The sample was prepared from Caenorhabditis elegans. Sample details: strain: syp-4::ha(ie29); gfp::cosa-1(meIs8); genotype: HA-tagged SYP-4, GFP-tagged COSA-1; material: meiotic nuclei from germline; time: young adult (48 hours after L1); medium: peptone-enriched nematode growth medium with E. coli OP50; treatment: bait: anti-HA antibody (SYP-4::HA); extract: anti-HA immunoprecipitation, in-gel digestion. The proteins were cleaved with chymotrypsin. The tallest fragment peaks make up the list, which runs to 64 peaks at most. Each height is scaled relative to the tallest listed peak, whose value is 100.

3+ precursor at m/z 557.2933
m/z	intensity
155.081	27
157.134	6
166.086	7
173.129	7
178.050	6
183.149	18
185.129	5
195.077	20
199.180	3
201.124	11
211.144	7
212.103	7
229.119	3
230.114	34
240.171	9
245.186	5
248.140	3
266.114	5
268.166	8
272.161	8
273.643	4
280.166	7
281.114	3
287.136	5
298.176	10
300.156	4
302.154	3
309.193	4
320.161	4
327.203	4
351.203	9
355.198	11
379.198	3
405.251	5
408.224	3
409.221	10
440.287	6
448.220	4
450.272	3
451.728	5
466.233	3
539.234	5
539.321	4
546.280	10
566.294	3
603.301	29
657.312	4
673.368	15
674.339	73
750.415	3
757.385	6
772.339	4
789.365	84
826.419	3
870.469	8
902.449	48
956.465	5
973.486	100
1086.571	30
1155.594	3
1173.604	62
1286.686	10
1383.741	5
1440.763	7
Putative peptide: TQGPISIAIDAGHRSF
Est. probability: 99%
Could also be: none
Theoretical neutral mass: 1668.8584 Da | Bonds covered: 13 of 15 | Taxon: Caenorhabditis elegans | Termini: one end was not made by the enzyme
What each peak is: 973.49 is y9; 789.37 is y7; 674.34 is y6; 1173.60 is y11; 902.45 is y8; 230.11 is b2; 1086.57 is y10; 603.30 is y5; 155.08 is GP internal; 183.15 is PI-CO internal; 355.20 is GPIS internal; 201.12 is IS internal; 1286.69 is y12; 409.22 is y3; 546.28 is y4; 298.18 is PIS internal; 268.17 is GPI internal; 272.16 is SIA internal; 173.13 is IS-CO internal; 1440.76 is y14; 280.17 is PIS-H2O internal; 166.09 is y1; 212.10 is b2-H2O; 211.14 is PI internal; 157.13 is IA-CO internal; 287.14 is b3; 451.73 is y8++; 1383.74 is y13; 185.13 is IA internal; 956.47 is y9-NH3; 273.64 is y4++; 772.34 is y7-NH3; 300.16 is AID internal; 657.31 is y6-NH3; 1155.59 is y11-H2O; 302.15 is y5++; 229.12 is ID internal; 566.29 is b6-H2O; 750.42 is b8-H2O